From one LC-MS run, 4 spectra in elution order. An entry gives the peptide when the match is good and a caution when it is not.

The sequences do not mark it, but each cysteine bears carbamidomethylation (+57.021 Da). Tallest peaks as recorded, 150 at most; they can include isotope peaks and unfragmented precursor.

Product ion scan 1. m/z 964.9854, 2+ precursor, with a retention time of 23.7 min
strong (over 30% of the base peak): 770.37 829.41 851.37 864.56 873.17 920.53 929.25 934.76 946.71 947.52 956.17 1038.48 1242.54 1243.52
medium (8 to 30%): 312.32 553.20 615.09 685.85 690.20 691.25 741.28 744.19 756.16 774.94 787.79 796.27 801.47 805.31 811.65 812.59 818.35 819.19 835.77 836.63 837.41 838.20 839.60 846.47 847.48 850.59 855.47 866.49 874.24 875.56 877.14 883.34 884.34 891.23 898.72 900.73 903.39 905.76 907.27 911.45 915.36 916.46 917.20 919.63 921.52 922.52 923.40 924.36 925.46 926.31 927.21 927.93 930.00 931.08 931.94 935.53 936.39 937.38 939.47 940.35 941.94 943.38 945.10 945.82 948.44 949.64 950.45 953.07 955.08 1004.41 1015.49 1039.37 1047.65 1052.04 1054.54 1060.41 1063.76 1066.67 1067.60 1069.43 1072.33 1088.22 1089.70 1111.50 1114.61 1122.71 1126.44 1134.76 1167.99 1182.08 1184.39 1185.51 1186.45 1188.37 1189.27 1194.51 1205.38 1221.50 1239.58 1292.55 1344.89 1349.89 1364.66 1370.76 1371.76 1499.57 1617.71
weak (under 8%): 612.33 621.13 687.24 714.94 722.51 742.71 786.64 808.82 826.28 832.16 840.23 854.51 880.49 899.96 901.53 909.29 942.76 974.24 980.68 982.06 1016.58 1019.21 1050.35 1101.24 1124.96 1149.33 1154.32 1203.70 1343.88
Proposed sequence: ALSTGEKGFGYKGSSFHR
Conf.: high, 99%
PTMs: none | Precursor mass error: +1.1 ppm | Share of listed intensity explained: 25% | Neutral mass: 1927.956 Da | Order not fixed by the main ion series: T4-G5, G10-Y11, G13-F16, H17-R18
Peak annotations: 312.32 -> y(2)+, 687.24 -> b(7)+, 690.20 -> y(6)+, 691.25 -> y(6)+ 13C, 744.19 -> b(8)+, 818.35 -> y(7)+, 819.19 -> y(7)+ 13C, 829.41 -> y(15)++, 873.17 -> y(16)++, 929.25 -> y(17)++, 956.17 -> precursor-H2O++, 1038.48 -> y(9)+, 1039.37 -> y(9)+ 13C, 1111.50 -> b(11)+, 1185.51 -> y(10)+, 1186.45 -> y(10)+ 13C, 1221.50 -> b(12)-H2O+, 1239.58 -> b(12)+, 1242.54 -> y(11)+, 1243.52 -> y(11)+ 13C, 1370.76 -> y(12)+, 1371.76 -> y(12)+ 13C, 1499.57 -> y(13)+, 1617.71 -> b(16)+

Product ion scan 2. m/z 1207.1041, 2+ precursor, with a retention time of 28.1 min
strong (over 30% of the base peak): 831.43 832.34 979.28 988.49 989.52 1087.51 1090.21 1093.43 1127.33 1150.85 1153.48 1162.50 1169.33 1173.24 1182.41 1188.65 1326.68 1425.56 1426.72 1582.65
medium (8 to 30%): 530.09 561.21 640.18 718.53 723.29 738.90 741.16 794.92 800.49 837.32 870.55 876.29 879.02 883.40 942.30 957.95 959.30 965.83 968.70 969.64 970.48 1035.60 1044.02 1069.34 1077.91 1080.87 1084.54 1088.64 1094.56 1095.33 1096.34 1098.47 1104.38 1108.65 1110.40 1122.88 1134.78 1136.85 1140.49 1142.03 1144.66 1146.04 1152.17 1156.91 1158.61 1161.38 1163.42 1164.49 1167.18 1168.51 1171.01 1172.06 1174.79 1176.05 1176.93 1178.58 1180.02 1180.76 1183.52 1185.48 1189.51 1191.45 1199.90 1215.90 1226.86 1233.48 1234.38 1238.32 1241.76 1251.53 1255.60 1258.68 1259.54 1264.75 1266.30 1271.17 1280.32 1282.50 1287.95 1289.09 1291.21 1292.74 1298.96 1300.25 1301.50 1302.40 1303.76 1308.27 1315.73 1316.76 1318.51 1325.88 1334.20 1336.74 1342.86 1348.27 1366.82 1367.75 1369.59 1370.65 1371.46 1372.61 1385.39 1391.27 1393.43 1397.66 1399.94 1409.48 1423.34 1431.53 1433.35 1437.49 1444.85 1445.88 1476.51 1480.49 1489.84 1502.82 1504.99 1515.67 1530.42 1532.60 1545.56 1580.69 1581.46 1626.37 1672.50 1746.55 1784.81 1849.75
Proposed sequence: YAPISGGDHAEIDVPKSQQATTK
Conf.: low, 60%
Neutral mass: 2412.194 Da
Peak annotations: 561.21 -> a(6)+, 988.49 -> y(9)+, 989.52 -> y(9)+ 13C, 1087.51 -> y(10)+, 1088.64 -> y(10)+ 13C, 1090.21 -> y(21)++, 1098.47 -> b(11)+, 1315.73 -> y(12)+, 1316.76 -> y(12)+ 13C, 1326.68 -> b(13)+, 1425.56 -> b(14)+, 1426.72 -> b(14)+ 13C, 1444.85 -> y(13)+, 1515.67 -> y(14)+

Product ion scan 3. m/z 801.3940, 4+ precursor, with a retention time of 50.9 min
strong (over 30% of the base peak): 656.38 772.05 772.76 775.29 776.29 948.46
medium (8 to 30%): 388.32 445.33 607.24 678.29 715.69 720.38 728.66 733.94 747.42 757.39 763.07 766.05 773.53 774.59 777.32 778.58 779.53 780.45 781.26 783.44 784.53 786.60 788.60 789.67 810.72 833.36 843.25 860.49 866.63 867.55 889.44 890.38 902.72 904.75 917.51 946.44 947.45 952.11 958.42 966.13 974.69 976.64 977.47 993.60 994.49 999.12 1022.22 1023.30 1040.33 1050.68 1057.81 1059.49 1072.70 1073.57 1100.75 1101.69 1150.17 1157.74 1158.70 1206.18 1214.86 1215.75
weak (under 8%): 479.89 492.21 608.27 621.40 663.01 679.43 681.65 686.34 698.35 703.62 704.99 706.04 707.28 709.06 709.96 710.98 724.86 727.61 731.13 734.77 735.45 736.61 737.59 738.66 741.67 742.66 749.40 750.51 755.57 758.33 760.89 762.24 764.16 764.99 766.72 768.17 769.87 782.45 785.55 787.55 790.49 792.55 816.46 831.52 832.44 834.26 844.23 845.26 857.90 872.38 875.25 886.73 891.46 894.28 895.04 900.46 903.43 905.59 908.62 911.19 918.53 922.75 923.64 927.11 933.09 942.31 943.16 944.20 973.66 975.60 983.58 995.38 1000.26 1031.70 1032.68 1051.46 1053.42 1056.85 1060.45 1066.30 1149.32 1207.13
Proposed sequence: DSFMSQHPEKPKKDLDIFGLNPADESTR
Conf.: high, 99%
PTMs: none | Precursor mass error: +2.1 ppm | Share of listed intensity explained: 26% | Neutral mass: 3201.547 Da | Order not fixed by the main ion series: D1-H7, P8-I17, F18-L20, E25-R28
Peak annotations: 388.32 -> y(7)++, 492.21 -> y(4)+, 607.24 -> y(5)+, 608.27 -> y(5)+ 13C, 678.29 -> y(6)+, 679.43 -> y(6)+ 13C, 772.05 -> b(20)+++, 775.29 -> y(7)+, 776.29 -> y(7)+ 13C, 833.36 -> b(7)+, 834.26 -> b(7)+ 13C, 889.44 -> y(8)+, 890.38 -> y(8)+ 13C, 999.12 -> b(17)++, 1059.49 -> y(10)+ or b(9)+, 1072.70 -> y(19)++ or b(18)++, 1157.74 -> b(20)++, 1214.86 -> b(21)++

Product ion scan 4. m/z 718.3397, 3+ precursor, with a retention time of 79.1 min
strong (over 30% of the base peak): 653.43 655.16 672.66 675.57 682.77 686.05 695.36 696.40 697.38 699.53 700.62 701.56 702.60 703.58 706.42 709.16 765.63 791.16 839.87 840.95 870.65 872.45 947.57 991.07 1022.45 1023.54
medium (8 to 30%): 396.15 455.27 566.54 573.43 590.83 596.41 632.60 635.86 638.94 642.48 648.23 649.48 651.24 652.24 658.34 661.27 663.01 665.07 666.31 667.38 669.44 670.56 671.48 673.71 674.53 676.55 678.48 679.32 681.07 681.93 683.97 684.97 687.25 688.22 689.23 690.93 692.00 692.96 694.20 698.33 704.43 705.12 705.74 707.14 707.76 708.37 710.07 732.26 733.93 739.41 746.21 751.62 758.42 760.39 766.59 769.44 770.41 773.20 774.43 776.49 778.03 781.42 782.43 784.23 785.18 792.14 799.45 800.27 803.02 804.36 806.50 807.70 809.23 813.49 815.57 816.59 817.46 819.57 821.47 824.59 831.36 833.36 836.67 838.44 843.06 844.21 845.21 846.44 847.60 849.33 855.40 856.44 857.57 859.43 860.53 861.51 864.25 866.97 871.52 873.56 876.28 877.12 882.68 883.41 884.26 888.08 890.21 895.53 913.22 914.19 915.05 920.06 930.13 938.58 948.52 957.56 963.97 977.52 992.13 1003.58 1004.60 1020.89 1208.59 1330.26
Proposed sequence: ATSESDGRCWMDALELALK
Conf.: high, 98%
PTMs: only the fixed ones | Precursor mass error: +2.0 ppm | Share of listed intensity explained: 10% | Neutral mass: 2151.997 Da | Order not fixed by the main ion series: A1-T2, S3-S5, D6-G7, C9-W10, D12-L14, E15-K19
Peak annotations: 573.43 -> y(5)+, 648.23 -> b(7)+, 675.57 -> y(11)++, 791.16 -> b(14)++, 804.36 -> b(8)+, 839.87 -> y(14)++, 855.40 -> b(15)++ or y(8)-NH3+, 872.45 -> y(8)+, 873.56 -> y(8)+ 13C, 947.57 -> y(16)++ or b(17)++, 991.07 -> y(17)++, 1003.58 -> y(9)+, 1004.60 -> y(9)+ 13C

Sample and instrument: Species of origin: Mus musculus. Experimental condition: material: pulmonary artery smooth muscle cells; genotype: BMPR2 mutant, PERK conditional knockout; treatment: hypoxia. The enzyme used for digestion was trypsin. Instrument: Orbitrap Fusion ETD. The fragment scans are low resolution (about ±0.5 m/z).